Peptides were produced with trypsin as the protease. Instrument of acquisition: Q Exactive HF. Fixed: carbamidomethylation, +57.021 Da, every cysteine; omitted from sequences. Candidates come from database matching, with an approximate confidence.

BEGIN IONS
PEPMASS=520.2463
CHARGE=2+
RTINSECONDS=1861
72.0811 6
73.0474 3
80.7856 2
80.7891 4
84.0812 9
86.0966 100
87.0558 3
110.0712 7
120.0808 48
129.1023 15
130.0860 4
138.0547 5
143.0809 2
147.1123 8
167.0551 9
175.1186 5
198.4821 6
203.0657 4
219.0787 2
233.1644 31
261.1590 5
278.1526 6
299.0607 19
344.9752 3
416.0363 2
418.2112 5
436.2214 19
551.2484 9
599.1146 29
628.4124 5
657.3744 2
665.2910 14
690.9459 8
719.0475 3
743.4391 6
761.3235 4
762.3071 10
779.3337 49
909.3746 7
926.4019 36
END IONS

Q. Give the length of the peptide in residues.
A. The peptide is 9 residues long.

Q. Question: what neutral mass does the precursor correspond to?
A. The neutral mass is 1038.478 Da, from (m/z − 1.00728) × 2.

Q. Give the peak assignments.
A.
imm K-NH3 84.0812
imm L/I 86.0966
imm N 87.0558
imm F 120.0808
y(1)-H2O 129.1023
y(1)-NH3 130.0860
y(1) 147.1123
a(2) 233.1644
b(2) 261.1590
y(2) 278.1526
y(4)-H2O 418.2112
y(4) 436.2214
y(5) 551.2484
y(6) 665.2910
y(7)-H2O 761.3235
y(7)-NH3 762.3071
y(7) 779.3337
y(8)-NH3 909.3746
y(8) 926.4019

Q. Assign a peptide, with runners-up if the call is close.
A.
  IFNNDGTMK, 0.99

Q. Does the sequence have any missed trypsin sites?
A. Zero.

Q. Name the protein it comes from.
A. DUF4139 domain-containing protein (A0A5K4ENJ7), residues 584 to 592 (other genes whose proteins hold it: 5).